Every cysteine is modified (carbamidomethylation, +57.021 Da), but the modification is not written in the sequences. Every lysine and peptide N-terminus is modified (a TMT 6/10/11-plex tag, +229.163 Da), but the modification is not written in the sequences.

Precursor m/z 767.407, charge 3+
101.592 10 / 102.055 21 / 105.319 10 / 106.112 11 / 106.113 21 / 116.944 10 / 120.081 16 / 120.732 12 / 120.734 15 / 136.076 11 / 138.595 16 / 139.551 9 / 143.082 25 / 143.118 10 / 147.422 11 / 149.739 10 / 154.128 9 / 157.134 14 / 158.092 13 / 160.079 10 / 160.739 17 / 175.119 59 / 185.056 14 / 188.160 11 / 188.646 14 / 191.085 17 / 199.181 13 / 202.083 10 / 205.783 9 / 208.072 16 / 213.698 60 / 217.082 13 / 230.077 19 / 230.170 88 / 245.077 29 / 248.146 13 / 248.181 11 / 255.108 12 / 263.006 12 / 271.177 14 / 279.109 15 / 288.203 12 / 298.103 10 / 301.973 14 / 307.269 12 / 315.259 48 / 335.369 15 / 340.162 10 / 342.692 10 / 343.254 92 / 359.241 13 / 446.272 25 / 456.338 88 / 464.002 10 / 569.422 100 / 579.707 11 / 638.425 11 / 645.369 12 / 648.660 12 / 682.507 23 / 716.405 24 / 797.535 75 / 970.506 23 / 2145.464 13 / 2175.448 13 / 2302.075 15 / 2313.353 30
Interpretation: IIILDEADSM(ox)THAAQSALR - 0.90 / IIILDEADSMTH(ox)AAQSALR - 0.05
Formula: C95[13C]4H167N26[15N]O33S; Bonds covered: 11 of 18; Protein's organism: Drosophila melanogaster
Marked peaks (best match):
102.055: imm E
143.082: internal AA
158.092: y1-NH3+
175.119: y1+
217.082: internal DE-CO
230.170: cleaved tag
245.077: internal DE
271.177: y2-NH3+
288.203: y2+
315.259: a1+
343.254: b1+
359.241: y3+
446.272: y4+
456.338: b2+
569.422: b3+
645.369: y6+
682.507: b4+
716.405: y7+
797.535: b5+

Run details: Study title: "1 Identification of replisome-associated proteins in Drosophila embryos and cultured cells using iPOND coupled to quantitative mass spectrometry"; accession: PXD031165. Organism(s): Drosophila melanogaster. Sample conditions: material: whole embryos; time: 3-5 h after egg laying (post-MZT); extract: iPOND streptavidin pull-down of EdU-labelled nascent chromatin; multiplexed conditions: EdU pulse and thymidine chase replicates. The peptides result from digestion with trypsin. Fragmentation: HCD.